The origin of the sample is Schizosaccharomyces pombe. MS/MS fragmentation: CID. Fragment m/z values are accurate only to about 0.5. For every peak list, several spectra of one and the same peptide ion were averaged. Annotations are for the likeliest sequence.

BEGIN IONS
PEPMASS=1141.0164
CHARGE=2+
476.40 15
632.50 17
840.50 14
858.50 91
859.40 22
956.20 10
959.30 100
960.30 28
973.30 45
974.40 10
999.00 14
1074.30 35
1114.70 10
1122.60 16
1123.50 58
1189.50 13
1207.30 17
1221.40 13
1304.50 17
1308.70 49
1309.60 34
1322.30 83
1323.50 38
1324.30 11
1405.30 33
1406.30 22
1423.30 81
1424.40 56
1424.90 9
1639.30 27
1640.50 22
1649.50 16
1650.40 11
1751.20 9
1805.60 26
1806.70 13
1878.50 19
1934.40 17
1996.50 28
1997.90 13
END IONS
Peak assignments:
mz,ion
858.50,y8
959.30,y9
1074.30,y10
1221.40,y11
1308.70,y12
1639.30,y15
1996.50,y18
999.00,y18++
973.30,b8
1207.30,b10
1322.30,b11
1649.50,b14
1805.60,b16
1934.40,b17
1878.50,y17-NH3
956.20,b8-NH3
1304.50,b11-H2O
1405.30,b12-H2O
1423.30,y13 or b12
859.40,y8 isotope
960.30,y9 isotope
974.40,b8 isotope
1309.60,y12 isotope
1323.50,b11 isotope
1406.30,b12-H2O isotope
1640.50,y15 isotope
1650.40,b14 isotope
1806.70,b16 isotope
What it could be:
1. FHTQQSEDSFDTPEGVELSK (very strong)
Modified residues: none; Protein: Uncharacterized protein C1039.02 (SPAC1039.02, Q9US39); Protein positions: 350-369; Stretches of unproven order: F1-H2, T3-Q5, S6-D8, P13-E14, G15-V16, L18-K20